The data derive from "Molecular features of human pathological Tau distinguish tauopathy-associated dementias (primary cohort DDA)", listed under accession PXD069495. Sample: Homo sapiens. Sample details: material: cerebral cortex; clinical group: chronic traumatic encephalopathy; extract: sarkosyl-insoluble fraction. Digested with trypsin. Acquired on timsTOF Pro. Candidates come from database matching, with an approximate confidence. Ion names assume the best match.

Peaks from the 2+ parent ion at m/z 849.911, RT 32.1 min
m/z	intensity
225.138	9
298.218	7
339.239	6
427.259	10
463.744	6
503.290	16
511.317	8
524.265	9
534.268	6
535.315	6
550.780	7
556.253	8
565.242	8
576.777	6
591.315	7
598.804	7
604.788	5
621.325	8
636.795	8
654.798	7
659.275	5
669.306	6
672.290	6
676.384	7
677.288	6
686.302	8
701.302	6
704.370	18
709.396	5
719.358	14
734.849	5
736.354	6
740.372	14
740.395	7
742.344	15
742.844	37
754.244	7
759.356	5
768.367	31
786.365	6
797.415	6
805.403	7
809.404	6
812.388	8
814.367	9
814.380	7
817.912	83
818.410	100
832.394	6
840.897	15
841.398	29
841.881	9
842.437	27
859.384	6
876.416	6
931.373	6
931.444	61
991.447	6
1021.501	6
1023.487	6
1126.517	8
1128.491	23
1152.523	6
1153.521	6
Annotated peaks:
m/z 503.29: y4
m/z 719.36: y6
m/z 931.44: y8
m/z 636.80: y11²⁺
m/z 701.30: y12²⁺
m/z 814.38: y14²⁺
m/z 298.22: b3
m/z 427.26: b4
m/z 768.37: b7
m/z 669.31: y12-CH4SO²⁺
m/z 704.37: b7-CH4SO
m/z 740.37: a7
m/z 840.90: p-H2O²⁺
m/z 841.40: p-NH3²⁺
Proposed peptide: ALLEM(+15.99)GHPDSEQISR [90%]
Calculated monoisotopic mass: 1697.8043 Da
Share of listed intensity explained: 30%
Bonds covered: 6 of 14
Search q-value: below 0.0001
Organism: Homo sapiens